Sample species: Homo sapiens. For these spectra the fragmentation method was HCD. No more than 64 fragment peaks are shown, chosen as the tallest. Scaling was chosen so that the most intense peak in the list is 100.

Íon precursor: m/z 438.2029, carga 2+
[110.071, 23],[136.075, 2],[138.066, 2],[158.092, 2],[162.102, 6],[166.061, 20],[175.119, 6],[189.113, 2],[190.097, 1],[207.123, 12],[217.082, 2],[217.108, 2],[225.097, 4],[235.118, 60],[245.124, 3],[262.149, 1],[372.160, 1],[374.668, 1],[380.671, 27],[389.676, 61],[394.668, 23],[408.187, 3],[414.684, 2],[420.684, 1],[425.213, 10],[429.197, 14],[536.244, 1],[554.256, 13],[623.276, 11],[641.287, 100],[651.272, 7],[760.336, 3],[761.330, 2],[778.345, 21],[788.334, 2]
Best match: PHSEYSR
Estimated probability: 99%
Mods: none; Formula: C37H54N12O13; Calculated mass: 874.3933 Da; Matched intensity: 85%; Bonds covered: 6 of 6; Protein match: WD repeat-containing protein 20 (WDR20, Q8TBZ3); Position in protein: 28-34; Neutral mass: 874.391 Da; Residues whose order the peaks leave open: none
Fragment assignments:
[110.071, 23] immonium H,[136.075, 2] immonium Y,[138.066, 2] n/a,[158.092, 2] y1-NH3,[162.102, 6] n/a,[166.061, 20] n/a,[175.119, 6] y1,[189.113, 2] n/a,[190.097, 1] n/a,[207.123, 12] a2,[217.082, 2] int. SE,[217.108, 2] b2-H2O,[225.097, 4] int. HS,[235.118, 60] b2,[245.124, 3] y2-NH3,[262.149, 1] y2,[372.160, 1] n/a,[374.668, 1] n/a,[380.671, 27] y6-H2O²⁺,[389.676, 61] y6²⁺,[394.668, 23] n/a,[408.187, 3] y3-NH3,[414.684, 2] n/a,[420.684, 1] n/a,[425.213, 10] y3,[429.197, 14] precursor-H2O²⁺,[536.244, 1] y4-H2O,[554.256, 13] y4,[623.276, 11] y5-H2O,[641.287, 100] y5,[651.272, 7] n/a,[760.336, 3] y6-H2O,[761.330, 2] n/a,[778.345, 21] y6,[788.334, 2] n/a